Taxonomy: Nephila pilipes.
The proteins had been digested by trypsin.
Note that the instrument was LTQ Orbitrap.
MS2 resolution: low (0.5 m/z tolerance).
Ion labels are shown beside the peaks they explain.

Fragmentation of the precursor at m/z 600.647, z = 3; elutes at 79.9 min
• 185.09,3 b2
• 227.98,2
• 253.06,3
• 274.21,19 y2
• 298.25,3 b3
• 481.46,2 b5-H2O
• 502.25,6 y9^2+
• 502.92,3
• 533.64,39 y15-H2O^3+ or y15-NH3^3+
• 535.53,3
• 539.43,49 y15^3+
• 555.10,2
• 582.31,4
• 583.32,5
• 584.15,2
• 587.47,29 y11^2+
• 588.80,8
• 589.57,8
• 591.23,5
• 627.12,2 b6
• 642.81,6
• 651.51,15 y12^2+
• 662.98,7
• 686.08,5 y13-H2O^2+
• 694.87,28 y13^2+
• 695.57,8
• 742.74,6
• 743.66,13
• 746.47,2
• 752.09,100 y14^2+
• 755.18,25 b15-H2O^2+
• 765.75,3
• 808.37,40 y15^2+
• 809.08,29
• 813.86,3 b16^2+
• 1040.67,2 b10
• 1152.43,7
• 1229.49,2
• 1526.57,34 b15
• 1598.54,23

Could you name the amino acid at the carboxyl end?
Arginine (R)

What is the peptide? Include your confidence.
1. ALINSQGINEGAKDDVR (0.99)

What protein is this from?
Major ampullate spidroin 3C variant 1 (MaSp3C1, A0A8X6USJ2), residues 43 to 59.